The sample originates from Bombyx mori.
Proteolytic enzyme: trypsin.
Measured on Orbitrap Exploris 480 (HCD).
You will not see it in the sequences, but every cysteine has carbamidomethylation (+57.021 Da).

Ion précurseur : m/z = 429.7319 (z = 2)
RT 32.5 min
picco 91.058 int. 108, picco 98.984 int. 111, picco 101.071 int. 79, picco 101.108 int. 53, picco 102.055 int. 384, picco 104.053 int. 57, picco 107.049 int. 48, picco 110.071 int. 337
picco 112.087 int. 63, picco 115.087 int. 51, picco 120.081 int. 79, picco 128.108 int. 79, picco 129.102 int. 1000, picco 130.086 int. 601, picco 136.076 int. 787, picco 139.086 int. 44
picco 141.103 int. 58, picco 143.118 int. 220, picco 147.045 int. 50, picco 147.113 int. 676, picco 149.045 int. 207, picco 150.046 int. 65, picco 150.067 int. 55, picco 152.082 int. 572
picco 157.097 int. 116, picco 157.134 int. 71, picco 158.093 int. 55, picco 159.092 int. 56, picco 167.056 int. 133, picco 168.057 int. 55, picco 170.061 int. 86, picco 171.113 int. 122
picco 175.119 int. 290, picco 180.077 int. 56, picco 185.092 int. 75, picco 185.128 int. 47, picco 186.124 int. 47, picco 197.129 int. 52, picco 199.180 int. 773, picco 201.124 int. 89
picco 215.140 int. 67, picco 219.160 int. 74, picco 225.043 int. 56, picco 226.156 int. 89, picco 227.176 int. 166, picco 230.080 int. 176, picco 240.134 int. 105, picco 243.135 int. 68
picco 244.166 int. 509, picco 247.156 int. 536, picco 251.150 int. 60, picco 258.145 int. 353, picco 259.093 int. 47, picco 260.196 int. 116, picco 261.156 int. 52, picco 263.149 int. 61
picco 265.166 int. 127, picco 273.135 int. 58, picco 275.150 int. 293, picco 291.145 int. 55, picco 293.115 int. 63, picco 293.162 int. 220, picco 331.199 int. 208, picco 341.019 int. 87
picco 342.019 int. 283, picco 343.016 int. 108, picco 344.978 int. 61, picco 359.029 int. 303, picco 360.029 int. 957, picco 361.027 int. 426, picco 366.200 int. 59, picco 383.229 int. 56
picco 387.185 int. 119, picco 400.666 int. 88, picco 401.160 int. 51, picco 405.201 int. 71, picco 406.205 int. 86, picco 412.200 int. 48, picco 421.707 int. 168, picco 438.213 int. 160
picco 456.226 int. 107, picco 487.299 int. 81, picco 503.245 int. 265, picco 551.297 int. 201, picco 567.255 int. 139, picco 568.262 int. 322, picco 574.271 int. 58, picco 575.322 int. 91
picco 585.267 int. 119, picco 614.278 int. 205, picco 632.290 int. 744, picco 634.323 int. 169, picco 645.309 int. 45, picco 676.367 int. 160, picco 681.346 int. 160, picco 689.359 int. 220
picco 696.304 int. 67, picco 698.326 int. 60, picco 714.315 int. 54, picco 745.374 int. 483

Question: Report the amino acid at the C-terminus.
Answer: That is lysine (K).

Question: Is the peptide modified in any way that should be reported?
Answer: None.

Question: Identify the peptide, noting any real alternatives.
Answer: ILEGDSPK
Probability: 99%

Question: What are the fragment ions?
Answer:
101.108 → immonium K
102.055 → immonium E
129.102 → y1-18
130.086 → y1-17
147.113 → y1
199.180 → a2
226.156 → y2-18
227.176 → b2
244.166 → y2
331.199 → y3
503.245 → y5
614.278 → y6-18
632.290 → y6
745.374 → y7

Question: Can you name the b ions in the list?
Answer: b2.

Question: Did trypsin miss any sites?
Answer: No missed sites.

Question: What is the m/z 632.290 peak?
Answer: It is y6 at m/z 632.290: the last 6 residues (EGDSPK), charge 1+.

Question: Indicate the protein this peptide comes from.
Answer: piRNA biogenesis protein EXD1 (EXD1, H9IUR0), residues 161 to 168 (other genes whose proteins hold it: 1).